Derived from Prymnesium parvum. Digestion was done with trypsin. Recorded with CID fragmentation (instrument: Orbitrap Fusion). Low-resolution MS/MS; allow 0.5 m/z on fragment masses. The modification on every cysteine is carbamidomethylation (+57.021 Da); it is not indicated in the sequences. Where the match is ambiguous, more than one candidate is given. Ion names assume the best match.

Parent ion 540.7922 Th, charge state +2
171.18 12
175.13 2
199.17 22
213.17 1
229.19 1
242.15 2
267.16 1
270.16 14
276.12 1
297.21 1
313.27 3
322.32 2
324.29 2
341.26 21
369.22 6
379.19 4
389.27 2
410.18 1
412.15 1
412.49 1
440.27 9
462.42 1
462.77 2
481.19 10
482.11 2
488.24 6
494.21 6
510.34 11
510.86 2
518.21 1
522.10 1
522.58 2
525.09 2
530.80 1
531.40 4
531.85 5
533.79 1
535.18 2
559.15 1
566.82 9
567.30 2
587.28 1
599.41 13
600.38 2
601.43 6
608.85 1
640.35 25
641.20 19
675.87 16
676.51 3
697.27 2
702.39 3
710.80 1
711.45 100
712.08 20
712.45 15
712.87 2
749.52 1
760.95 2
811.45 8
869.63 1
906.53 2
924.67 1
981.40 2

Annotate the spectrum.
175.13 is y1 +R, 379.19 is y3 +GF, 494.21 is y4 +D, 811.45 is y7 +VAF, 270.16 is b3 +VGL, 369.22 is b4 +V, 440.27 is b5 +A, 702.39 is b7 +FD, 242.15 is a3, 341.26 is a4, 531.85 is p-H2O++

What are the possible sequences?
VGLVAFDGFR (0.99)

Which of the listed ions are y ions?
y1, y3, y4 and y7.

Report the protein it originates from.
Endoplasmic reticulum vesicle transporter C-terminal domain-containing protein (AB1Y20_010665, A0AB34IP82), residues 2 to 11.